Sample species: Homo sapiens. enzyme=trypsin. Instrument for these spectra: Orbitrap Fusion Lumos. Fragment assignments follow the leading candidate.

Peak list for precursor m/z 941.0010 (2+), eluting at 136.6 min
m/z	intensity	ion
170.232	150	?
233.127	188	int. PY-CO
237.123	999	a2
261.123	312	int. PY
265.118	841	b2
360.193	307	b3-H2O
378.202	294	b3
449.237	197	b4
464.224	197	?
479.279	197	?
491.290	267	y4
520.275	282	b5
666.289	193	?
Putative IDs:
  TYLAALETLDNGKPYVI	high
Calculated monoisotopic mass: 1879.9931 Da
Precursor error: -3.0 ppm
Matched intensity: 83%
Bond coverage: 5 of 16
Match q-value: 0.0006
Protein match: Aldehyde dehydrogenase, mitochondrial (ALDH2, P05091)
Location: 117-133
Species: Homo sapiens